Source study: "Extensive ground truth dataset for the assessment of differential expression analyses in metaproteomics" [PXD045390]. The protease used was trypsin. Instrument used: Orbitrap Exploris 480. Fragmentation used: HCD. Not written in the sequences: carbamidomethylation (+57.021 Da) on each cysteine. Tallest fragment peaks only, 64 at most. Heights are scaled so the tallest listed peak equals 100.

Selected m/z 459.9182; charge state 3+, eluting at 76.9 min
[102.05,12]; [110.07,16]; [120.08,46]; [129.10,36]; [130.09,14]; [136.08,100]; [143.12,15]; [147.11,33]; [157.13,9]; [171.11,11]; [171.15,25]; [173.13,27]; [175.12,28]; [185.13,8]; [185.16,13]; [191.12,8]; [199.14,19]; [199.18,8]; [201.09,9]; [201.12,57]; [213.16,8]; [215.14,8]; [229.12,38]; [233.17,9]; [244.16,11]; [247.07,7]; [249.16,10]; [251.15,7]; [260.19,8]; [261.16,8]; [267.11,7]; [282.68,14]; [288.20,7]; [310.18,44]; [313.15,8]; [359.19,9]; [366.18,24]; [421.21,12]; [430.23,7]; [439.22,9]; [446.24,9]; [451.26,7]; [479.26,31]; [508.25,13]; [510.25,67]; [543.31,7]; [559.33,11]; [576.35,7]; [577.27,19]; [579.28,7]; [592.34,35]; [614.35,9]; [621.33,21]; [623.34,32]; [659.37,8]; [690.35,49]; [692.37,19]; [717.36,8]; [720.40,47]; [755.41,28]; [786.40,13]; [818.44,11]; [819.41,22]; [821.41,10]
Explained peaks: 102.05 [imm. E] | 110.07 [imm. H] | 129.10 [y1-H2O] | 130.09 [y1-NH3] | 136.08 [imm. Y] | 147.11 [y1] | 157.13 [int(LA-CO)] | 185.13 [int(LA)] | 201.09 [int(AE)] | 201.12 [a2] | 229.12 [b2] | 251.15 [int(HL)] | 267.11 [int(EH)] | 310.18 [y2] | 366.18 [b3] | 421.21 [y3-H2O] | 439.22 [y3] | 479.26 [b4] | 510.25 [y4] | 592.34 [b5] | 623.34 [y5] | 755.41 [b6] | 786.40 [y6]
Ranked matches:
#1 VEHLLYLAEYK (0.99)
PTMs: none; Elemental formula: C66H100N14O18; Theoretical neutral mass: 1376.7340 Da; Error: -0.9 ppm; Bonds covered: 9 of 10; Neutral mass: 1376.733 Da; Order not shown by the fragments: V1-E2